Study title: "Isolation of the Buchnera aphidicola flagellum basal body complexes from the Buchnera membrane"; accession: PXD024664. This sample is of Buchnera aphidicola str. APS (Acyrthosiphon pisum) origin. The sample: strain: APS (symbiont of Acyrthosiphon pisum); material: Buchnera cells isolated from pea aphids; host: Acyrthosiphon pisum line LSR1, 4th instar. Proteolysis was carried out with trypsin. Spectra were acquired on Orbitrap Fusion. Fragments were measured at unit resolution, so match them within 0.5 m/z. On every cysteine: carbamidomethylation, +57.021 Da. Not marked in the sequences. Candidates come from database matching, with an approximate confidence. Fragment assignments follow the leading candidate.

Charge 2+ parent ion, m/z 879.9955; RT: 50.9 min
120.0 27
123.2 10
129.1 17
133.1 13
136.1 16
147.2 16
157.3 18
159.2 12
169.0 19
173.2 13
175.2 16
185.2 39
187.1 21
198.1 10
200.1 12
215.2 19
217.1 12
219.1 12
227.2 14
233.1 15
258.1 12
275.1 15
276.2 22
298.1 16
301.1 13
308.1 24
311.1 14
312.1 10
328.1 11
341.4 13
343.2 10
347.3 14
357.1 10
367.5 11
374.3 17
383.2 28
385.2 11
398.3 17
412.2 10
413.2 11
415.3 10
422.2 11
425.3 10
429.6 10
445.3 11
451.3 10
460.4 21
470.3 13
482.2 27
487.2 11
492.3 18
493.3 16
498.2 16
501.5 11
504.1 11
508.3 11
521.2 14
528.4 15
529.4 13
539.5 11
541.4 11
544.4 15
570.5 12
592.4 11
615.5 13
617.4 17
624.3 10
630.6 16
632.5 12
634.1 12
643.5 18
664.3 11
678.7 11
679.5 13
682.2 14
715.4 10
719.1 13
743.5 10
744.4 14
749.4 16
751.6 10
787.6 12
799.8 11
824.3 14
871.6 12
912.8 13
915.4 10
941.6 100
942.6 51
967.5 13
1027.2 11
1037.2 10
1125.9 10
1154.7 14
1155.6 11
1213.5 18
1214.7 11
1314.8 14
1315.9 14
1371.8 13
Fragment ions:
147.2  y1
347.3  y3
460.4  y4
941.6  y9
1154.7  y11
1314.8  y12
185.2  b2
298.1  b3
445.3  b4
915.4  b8
129.1  y1-H2O
541.4  y5-H2O
120.0  immonium F
942.6  y9 isotope
1155.6  y11 isotope
1315.9  y12 isotope
Likeliest peptide: IALFCNVPVDAVISLK, very high
PTMs: only the fixed ones
Molecular formula: C81H135N19O22S
Explained intensity: 25%
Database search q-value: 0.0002
From protein: CTP synthase (pyrG, P57491)
Neutral mass: 1757.976 Da